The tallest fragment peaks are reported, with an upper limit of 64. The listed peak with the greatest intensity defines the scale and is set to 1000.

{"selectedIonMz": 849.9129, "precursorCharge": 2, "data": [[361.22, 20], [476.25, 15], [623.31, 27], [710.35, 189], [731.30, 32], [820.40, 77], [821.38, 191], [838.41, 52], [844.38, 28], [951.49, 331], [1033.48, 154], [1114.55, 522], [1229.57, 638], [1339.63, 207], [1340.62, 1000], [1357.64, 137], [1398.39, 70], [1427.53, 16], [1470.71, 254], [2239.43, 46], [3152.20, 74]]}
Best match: NNIQDYIQSFDVSR, 0.99
Elemental formula: C73H111N21O26 | Precursor mass error: +6.1 ppm | Matched intensity: 91% | Bond coverage: 10 of 13 | Protein: Undecaprenyl pyrophosphate synthetase (uppS1, Q183J8) | Taxon: Clostridioides difficile | Order taken from the database: V12-R14
Peak identities: 361.22 [y3] | 476.25 [y4] | 623.31 [y5] | 710.35 [y6] | 731.30 [b6-NH3] | 820.40 [y7-H2O] | 821.38 [y7-NH3] | 838.41 [y7] | 844.38 [b7-NH3] | 951.49 [y8] | 1114.55 [y9] | 1229.57 [y10] | 1339.63 [y11-H2O] | 1340.62 [y11-NH3] | 1357.64 [y11] | 1470.71 [y12]

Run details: The sample material stems from Clostridioides difficile 630. The study compares the proteomes of Peptoclostridium difficile vegetative cells and spores. 15N-labelled vegetative cells are mixed with unlabelled spores for relative quantification of proteins shared or specific to each cell form. The sample: strain: 630; method: 15N metabolic labelling; ZIC-HILIC fractionation; nanoLC FT-ICR MS/MS. The sample was digested using trypsin.